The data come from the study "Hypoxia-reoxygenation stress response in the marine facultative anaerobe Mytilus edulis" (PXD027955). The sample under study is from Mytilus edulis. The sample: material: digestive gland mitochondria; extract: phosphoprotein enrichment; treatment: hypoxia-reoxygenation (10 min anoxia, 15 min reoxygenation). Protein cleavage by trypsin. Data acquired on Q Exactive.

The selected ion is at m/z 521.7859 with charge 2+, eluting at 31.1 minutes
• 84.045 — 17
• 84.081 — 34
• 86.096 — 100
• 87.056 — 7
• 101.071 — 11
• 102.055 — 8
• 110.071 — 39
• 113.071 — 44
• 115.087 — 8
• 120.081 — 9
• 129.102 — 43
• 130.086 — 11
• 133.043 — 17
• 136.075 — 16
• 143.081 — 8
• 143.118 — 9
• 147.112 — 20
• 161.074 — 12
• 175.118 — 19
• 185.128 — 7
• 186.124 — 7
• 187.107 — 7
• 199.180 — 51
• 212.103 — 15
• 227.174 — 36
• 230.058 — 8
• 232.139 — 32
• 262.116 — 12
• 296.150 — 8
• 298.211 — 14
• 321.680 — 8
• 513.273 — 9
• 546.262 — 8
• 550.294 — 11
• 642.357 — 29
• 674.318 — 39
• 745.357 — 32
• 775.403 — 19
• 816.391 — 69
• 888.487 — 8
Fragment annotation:
- 175.118: y1
- 232.139: y2
- 546.262: y5
- 674.318: y7
- 745.357: y8
- 816.391: y9
- 227.174: b2
- 298.211: b3
- 199.180: a2
- 513.273: precursor-NH3²⁺
- 115.087: internal-AA-CO
- 143.081: internal-AA
- 185.128: internal-LA
- 84.045: imm. Q-NH3
- 86.096: imm. L/I
- 101.071: imm. Q
Peptide: LLAAGAQADGR, 99%
Modifications: none | Chemical formula: C43H75N15O15 | Calculated monoisotopic mass: 1041.5567 Da | Precursor error: +0.5 ppm | Share of listed intensity explained: 53% | Bonds covered: 6 of 10 | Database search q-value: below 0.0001 | Protein: PARP (MEDL_31155, A0A8S3S6V7) | Observed mass: 1041.557 Da | Order taken from the database: G5-A6, Q7-D9